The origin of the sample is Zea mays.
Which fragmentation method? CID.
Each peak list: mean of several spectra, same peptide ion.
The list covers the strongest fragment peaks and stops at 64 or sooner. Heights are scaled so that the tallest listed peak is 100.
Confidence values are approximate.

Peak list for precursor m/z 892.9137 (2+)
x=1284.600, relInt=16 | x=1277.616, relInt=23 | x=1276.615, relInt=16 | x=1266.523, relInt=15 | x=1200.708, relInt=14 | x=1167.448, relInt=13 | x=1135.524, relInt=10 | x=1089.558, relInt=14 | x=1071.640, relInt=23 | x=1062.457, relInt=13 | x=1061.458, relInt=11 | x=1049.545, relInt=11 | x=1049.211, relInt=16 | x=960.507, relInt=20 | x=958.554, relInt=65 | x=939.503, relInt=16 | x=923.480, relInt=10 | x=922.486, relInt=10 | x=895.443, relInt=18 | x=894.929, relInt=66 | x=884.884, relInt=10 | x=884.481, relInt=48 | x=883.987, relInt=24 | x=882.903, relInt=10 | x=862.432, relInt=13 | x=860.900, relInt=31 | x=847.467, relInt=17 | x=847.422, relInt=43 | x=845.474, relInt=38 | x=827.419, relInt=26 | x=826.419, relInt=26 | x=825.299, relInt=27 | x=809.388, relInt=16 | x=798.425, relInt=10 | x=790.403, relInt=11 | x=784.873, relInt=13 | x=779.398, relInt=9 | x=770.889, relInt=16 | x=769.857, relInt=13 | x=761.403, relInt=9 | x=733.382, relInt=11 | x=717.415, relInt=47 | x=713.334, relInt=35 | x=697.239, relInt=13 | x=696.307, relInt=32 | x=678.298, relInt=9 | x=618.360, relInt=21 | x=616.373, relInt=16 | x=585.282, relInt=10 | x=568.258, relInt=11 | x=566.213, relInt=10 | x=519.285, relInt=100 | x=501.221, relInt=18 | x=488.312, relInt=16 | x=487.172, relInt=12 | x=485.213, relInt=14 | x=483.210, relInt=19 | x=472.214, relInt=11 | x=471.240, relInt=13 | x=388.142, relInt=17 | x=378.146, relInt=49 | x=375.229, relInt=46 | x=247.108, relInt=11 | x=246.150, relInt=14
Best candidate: M[+15.9949]VMMGMQLGGDVPFQK
Estimated confidence: 90%
Also possible: MVM[+15.9949]MGMQLGGDVPFQK, 10%
Positional isomers that this scan does not fully resolve.
Explained intensity: 31%
Residues the ladder does not order: M1-V2, P13-K16
Peak assignments for the first candidate: 247.11 b2, 378.15 b3, 519.29 y4, 566.21 b5, 618.36 y5, 697.24 b6, 733.38 y6, 769.86 y14++, 790.40 y7, 825.30 b7, 847.42 y8, 860.90 prec-CH4SO++, 960.51 y9, 1167.45 b11, 1266.52 b12, 1276.62 y12, 1277.62 y12 13C